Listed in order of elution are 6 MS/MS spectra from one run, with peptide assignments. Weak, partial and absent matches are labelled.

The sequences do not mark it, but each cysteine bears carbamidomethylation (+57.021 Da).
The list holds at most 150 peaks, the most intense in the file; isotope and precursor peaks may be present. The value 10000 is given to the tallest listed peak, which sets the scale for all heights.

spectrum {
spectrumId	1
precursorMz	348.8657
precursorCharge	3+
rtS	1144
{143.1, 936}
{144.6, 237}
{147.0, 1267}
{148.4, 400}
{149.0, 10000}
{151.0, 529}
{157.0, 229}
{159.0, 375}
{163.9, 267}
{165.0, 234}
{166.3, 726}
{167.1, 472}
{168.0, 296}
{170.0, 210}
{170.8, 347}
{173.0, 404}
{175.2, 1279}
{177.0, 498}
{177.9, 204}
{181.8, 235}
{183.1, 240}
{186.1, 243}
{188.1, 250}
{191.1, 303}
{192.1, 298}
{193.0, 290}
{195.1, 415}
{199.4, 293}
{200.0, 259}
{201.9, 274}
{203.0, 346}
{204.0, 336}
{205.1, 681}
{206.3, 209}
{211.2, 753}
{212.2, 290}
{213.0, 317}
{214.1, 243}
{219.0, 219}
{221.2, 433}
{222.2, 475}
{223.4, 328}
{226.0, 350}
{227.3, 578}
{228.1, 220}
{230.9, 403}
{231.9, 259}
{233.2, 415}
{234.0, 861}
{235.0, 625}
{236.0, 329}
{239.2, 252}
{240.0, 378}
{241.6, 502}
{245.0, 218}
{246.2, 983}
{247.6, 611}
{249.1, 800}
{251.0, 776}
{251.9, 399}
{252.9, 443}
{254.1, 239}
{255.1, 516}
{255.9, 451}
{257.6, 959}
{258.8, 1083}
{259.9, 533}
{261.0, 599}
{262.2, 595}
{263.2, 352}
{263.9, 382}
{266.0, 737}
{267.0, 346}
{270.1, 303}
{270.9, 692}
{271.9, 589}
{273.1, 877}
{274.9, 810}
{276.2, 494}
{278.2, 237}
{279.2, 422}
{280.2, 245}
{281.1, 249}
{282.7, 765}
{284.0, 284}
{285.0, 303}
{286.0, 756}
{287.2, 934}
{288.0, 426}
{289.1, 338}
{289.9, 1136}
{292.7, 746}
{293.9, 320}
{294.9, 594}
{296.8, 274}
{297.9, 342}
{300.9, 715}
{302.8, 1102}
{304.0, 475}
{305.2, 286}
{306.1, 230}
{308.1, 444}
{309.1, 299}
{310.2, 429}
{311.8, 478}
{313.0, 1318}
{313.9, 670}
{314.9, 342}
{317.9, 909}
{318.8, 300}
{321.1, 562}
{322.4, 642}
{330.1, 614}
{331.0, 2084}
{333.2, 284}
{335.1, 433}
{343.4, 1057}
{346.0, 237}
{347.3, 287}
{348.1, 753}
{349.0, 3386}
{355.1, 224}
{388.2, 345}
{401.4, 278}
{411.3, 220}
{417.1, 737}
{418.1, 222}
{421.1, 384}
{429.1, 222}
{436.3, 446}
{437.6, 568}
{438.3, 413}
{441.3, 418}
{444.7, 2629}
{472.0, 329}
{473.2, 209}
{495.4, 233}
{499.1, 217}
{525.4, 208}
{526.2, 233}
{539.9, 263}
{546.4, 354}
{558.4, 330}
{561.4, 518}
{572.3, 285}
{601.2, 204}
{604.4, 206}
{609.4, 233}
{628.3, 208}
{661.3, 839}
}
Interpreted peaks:
y2	331.0
b2	258.8
y2-H2O	313.0
Candidate: EETLALGRR [less likely]; else VRGAGTNTIR [less likely]
The fragments do not clearly separate these candidates.

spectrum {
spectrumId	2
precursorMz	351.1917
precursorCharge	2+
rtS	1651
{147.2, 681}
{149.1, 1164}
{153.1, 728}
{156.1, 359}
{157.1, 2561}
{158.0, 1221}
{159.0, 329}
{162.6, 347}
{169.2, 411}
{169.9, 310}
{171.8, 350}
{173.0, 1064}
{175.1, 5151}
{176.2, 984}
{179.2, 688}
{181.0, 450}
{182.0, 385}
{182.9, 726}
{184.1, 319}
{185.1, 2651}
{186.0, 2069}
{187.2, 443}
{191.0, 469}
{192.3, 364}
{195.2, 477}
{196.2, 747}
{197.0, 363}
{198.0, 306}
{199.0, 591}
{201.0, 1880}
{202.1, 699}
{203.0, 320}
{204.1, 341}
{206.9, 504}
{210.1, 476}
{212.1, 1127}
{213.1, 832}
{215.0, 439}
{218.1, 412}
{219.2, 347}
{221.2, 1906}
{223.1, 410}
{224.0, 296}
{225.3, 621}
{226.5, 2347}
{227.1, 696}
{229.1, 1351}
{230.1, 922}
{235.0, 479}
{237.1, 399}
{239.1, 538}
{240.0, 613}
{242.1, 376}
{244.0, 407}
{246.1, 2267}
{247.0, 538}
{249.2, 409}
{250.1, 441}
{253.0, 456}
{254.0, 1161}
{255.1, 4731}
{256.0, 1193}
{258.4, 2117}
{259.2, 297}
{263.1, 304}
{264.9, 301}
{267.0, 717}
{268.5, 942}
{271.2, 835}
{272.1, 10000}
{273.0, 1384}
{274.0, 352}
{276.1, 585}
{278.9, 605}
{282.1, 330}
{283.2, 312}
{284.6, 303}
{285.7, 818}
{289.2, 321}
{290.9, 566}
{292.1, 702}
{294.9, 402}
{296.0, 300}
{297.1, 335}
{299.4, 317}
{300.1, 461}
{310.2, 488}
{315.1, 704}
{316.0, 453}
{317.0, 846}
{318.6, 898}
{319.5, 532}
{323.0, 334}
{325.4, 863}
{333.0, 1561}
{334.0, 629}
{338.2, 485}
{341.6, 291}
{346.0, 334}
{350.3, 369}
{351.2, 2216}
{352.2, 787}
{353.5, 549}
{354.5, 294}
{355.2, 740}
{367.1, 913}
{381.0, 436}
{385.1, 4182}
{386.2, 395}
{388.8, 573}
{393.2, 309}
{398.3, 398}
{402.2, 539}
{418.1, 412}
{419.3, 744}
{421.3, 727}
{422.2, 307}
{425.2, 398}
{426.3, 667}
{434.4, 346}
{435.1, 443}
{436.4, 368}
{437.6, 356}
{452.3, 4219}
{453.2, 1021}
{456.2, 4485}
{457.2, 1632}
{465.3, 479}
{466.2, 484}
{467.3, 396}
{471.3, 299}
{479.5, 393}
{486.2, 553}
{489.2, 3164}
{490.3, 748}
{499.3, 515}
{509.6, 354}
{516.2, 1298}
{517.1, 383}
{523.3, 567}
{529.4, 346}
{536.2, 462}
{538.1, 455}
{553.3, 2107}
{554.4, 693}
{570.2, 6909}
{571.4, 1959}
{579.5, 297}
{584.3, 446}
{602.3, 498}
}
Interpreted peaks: none made
Candidate: unidentified

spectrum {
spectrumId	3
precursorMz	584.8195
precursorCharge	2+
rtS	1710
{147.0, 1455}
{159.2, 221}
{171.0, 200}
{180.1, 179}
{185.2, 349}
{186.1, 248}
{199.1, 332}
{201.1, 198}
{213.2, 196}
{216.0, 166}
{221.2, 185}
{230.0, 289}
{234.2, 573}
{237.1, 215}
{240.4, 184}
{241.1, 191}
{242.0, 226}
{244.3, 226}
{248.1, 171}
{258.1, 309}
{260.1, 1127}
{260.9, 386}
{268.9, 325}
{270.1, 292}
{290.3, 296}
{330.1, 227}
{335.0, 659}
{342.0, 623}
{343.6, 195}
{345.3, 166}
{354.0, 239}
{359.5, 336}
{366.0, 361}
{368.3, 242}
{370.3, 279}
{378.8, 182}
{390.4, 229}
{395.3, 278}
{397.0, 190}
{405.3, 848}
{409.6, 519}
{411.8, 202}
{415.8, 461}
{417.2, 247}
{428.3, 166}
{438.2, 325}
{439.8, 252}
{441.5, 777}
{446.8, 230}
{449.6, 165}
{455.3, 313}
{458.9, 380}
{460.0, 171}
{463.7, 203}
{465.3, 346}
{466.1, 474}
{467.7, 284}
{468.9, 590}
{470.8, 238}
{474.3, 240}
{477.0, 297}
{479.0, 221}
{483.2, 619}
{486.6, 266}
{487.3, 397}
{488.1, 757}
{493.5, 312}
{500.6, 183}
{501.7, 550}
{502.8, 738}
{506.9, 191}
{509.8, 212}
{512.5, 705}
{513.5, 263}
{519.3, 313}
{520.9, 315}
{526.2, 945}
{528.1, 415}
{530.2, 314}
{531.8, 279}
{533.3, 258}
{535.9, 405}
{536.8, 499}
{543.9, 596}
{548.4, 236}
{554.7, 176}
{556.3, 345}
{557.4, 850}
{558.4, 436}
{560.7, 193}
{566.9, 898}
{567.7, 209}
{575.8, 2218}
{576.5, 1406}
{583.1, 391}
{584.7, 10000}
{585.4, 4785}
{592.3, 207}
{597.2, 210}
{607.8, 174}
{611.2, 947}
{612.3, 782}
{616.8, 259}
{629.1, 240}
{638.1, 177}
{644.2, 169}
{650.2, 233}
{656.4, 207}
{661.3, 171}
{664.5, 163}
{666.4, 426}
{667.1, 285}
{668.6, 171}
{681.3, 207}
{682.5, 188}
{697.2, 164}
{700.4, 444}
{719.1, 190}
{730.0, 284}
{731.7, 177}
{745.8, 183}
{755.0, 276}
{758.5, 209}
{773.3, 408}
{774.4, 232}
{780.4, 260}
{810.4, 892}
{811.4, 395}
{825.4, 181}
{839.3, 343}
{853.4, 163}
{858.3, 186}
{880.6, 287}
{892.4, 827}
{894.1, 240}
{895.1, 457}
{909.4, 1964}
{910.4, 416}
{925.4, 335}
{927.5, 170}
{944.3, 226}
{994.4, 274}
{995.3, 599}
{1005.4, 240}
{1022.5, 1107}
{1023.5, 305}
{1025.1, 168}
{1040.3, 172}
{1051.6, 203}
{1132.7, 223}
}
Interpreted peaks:
y1	147.0
y2	260.1
y4	488.1
b6	681.3
b7	810.4
b8	909.4
b9	1022.5
b4-NH3	438.2
b8-NH3	892.4
b9-NH3	1005.4
precursor-H2O++	575.8
b7 13C	811.4
b8 13C	910.4
b9 13C	1023.5
Candidate: NPRSPEEVIK [highly likely]
Elemental formula: C50H85N15O17
Precursor mass error: -0.3 ppm
Residues whose order the peaks leave open: N1-E6

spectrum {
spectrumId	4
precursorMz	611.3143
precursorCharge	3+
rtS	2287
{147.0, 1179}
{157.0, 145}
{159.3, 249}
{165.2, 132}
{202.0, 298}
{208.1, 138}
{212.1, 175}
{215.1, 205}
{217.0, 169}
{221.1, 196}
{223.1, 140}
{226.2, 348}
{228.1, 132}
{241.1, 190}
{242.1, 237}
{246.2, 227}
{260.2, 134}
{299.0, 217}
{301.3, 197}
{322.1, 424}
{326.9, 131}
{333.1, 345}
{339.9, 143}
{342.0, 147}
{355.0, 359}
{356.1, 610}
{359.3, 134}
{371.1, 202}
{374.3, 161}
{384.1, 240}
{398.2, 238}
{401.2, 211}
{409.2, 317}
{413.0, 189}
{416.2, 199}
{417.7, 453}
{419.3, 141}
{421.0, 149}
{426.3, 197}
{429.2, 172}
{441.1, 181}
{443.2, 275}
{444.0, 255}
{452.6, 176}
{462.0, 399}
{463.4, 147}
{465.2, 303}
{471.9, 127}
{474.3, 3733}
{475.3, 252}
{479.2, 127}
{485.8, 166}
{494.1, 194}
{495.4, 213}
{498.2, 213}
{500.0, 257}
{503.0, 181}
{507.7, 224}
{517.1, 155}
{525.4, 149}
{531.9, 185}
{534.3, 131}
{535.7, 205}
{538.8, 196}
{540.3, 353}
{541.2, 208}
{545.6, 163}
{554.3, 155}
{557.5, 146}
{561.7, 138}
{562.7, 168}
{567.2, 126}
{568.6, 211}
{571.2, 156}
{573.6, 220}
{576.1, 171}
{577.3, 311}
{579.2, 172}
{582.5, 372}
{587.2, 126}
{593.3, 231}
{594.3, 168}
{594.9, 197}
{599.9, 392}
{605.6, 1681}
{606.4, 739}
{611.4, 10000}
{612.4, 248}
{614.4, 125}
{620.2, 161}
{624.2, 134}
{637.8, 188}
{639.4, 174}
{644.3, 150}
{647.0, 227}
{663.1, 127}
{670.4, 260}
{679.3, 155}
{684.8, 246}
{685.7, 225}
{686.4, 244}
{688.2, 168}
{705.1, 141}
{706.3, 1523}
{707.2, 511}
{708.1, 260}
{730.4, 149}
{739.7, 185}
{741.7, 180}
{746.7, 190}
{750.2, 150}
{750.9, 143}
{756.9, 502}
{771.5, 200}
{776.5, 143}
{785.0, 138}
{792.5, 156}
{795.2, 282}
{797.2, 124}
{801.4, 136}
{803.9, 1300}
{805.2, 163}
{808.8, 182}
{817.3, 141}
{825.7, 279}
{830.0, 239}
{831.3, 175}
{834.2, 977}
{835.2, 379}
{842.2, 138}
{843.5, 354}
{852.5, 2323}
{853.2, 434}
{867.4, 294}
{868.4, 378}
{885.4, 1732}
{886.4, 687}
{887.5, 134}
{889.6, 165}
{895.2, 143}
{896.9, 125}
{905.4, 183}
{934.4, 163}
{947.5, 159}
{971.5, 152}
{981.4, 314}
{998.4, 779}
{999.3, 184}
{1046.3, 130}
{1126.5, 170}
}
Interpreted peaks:
y1	147.0
y5	577.3
y6	706.3
y7++	417.7
y8	947.5
y8++	474.3
b9	885.4
b10	998.4
b11	1126.5
b16++	843.5
y8-H2O++	465.2
b9-NH3	868.4
b10-NH3	981.4
precursor-H2O+++	605.6
y6 13C	707.2
b9 13C	886.4
b10 13C	999.3
Candidate: M[Oxidation]AGRPVLSGLQEEETAK [more likely than not]

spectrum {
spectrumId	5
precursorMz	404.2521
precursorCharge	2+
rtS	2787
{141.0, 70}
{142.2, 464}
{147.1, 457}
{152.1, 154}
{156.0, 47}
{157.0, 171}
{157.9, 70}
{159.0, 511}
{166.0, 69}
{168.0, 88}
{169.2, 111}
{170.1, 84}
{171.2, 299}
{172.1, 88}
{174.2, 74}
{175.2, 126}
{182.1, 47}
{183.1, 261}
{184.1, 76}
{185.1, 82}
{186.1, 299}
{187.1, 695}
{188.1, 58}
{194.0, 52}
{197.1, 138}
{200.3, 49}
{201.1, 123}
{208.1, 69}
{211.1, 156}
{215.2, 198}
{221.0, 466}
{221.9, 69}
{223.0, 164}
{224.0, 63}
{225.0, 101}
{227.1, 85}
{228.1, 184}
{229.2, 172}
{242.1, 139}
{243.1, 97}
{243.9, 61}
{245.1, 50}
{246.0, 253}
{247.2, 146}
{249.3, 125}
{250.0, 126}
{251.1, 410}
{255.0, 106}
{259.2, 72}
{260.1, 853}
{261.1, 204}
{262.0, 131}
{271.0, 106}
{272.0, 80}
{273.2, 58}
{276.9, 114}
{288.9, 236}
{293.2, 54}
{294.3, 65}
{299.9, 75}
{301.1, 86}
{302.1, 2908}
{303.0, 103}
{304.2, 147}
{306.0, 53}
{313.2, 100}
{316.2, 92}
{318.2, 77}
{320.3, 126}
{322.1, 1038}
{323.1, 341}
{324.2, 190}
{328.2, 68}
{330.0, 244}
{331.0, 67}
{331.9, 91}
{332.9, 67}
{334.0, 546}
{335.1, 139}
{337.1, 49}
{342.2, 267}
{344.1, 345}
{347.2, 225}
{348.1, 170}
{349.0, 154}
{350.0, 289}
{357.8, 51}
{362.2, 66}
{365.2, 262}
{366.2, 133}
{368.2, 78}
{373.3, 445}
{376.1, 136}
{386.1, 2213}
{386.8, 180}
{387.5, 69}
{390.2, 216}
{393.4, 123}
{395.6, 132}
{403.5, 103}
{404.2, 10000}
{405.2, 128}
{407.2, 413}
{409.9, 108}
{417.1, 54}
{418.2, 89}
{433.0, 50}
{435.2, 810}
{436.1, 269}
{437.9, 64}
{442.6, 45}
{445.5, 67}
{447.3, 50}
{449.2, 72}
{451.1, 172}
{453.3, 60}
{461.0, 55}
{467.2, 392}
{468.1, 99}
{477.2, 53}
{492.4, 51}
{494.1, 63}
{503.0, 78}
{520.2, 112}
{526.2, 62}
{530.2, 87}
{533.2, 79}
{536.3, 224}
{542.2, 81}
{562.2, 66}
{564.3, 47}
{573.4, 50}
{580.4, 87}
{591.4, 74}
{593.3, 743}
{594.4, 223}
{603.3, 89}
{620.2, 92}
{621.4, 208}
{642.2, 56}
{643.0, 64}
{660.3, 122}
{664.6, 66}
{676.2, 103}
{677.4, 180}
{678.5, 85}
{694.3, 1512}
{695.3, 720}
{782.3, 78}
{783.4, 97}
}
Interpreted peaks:
y1	147.1
y2	260.1
y3	373.3
y4	536.3
y5	593.3
y6	694.3
b2	215.2
b4	435.2
b2-H2O	197.1
a2	187.1
a4	407.2
b4 13C	436.1
y5 13C	594.4
y6 13C	695.3
Candidate: ITGYIIK [highly likely]
Elemental formula: C39H66N8O10
Precursor mass error: -0.7 ppm
Residues whose order the peaks leave open: none

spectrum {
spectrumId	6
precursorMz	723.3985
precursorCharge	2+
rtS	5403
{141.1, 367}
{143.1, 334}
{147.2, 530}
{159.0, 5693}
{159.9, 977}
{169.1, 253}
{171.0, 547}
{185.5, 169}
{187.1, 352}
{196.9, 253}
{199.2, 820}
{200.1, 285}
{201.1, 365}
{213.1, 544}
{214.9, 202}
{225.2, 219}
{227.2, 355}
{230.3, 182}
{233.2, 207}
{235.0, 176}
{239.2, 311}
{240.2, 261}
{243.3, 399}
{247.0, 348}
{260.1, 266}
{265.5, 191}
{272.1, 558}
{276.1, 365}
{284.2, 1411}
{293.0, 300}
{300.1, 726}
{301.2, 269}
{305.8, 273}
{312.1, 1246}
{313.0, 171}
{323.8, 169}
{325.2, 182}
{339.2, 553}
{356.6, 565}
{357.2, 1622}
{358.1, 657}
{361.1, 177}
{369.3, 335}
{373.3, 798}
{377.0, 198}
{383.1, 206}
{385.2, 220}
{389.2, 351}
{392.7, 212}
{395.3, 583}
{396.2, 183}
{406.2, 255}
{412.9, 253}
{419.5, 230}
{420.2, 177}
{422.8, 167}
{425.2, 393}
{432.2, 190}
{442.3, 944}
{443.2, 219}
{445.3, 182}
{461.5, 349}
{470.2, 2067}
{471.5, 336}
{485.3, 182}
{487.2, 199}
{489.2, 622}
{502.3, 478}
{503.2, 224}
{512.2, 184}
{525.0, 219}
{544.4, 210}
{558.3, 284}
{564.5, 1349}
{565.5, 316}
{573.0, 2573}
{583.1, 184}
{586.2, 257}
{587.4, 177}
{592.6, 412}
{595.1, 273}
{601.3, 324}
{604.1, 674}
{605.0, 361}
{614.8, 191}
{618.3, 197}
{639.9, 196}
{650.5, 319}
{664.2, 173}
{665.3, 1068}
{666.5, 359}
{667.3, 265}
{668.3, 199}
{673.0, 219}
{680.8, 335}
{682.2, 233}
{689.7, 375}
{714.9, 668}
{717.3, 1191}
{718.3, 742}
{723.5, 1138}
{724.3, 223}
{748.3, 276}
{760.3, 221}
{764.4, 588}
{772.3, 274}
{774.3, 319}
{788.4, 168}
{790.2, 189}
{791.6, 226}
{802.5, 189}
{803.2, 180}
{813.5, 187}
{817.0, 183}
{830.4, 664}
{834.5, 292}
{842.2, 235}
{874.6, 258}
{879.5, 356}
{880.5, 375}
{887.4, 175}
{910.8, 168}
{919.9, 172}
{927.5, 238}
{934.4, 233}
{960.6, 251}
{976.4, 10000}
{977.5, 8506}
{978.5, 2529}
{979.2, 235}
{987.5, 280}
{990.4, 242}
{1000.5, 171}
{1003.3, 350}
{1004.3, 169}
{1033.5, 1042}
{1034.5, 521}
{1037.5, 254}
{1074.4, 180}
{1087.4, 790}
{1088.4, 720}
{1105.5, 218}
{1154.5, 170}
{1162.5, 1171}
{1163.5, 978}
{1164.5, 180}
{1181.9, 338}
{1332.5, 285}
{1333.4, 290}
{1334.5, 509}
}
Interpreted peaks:
y1	147.2
y2	260.1
y4	470.2
y8	1033.5
b2	213.1
b3	300.1
b8	976.4
b4-H2O	395.3
a3	272.1
a4	385.2
b4-H2O 13C	396.2
y8 13C	1034.5
Candidate: LVSLCKCDPILK [about even]

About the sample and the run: Protease: trypsin. Spectra from Orbitrap Fusion, fragmentation method HCD. Fragments were measured at unit resolution, so match them within 0.5 m/z.